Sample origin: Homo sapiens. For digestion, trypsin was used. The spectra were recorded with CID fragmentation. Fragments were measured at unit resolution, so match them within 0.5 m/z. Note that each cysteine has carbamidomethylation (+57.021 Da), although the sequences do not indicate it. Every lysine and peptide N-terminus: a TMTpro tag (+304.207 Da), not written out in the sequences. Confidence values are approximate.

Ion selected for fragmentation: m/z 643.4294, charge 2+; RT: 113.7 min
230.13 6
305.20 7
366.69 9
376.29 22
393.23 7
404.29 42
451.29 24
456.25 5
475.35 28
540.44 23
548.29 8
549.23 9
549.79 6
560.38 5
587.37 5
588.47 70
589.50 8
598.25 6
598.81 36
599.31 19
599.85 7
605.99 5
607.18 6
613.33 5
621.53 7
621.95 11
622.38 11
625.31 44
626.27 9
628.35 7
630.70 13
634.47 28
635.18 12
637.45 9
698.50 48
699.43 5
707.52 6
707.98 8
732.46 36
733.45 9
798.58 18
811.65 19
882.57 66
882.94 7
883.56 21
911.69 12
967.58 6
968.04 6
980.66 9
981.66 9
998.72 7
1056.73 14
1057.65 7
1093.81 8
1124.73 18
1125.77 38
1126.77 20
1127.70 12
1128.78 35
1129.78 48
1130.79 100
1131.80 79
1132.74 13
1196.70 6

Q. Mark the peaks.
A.
ion	m/z
y_6+	698.50
y_7+	811.65
y_8+	882.57
b_1+	404.29
b_2+	475.35
b_3+	588.47
b_5+	798.58
b_6+	911.69
b_7+	998.72
b_7-H2O+	980.66
b_8-H2O+	1093.81
a_1+	376.29
a_3+	560.38
precursor-H2O++	634.47
b_3+ 13C	589.50
y_6+ 13C	699.43

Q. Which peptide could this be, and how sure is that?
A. VAIPLLSIR
Confidence: 99%
Next best: nothing close